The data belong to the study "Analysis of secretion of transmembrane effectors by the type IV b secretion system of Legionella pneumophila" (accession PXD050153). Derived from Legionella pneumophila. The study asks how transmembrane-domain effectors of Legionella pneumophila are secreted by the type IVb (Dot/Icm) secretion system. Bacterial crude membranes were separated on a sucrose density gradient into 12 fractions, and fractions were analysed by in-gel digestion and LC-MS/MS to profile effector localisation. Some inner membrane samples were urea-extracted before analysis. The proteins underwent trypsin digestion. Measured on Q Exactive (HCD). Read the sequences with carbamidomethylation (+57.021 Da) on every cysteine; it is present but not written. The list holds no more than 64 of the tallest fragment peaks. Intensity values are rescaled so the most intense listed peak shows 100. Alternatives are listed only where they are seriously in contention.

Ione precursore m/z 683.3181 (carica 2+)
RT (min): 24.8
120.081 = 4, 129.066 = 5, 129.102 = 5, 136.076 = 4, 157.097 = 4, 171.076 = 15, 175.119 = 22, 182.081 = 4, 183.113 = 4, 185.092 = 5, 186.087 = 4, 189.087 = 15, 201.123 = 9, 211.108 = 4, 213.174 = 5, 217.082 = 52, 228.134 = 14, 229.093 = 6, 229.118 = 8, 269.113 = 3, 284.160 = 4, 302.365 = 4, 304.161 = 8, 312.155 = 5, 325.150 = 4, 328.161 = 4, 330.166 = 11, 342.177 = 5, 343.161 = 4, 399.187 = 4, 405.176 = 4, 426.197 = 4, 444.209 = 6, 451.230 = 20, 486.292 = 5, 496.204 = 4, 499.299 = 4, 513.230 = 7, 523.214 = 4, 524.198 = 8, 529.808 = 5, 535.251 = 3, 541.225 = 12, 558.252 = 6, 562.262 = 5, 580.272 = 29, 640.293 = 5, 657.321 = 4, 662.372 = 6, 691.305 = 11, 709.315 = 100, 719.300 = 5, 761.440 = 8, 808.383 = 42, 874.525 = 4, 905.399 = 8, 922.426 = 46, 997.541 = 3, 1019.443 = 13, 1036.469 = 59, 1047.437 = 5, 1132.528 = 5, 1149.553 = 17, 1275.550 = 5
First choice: TDLNNVEEFER
ID confidence: secure, 99%
Modifications: none
Bonds covered: 9 of 10
Explained peaks:
709.315 → y5
1036.469 → y8
217.082 → b2
922.426 → y7
808.383 → y6
580.272 → y4
175.119 → y1
451.230 → y3
1149.553 → y9
189.087 → a2
228.134 → int(LN)
1019.443 → y8-NH3
541.225 → b5-NH3
691.305 → y5-H2O
330.166 → b3
201.123 → int(DL-CO)
304.161 → y2
905.399 → y7-NH3
229.118 → int(DL)
558.252 → b5
229.093 → int(NN)
444.209 → b4
342.177 → int(LNN)
1132.528 → y9-NH3
312.155 → b3-H2O
640.293 → b6-NH3
562.262 → y4-H2O
657.321 → b6
120.081 → imm. F
328.161 → int(NNV)
343.161 → int(DLN)
426.197 → b4-H2O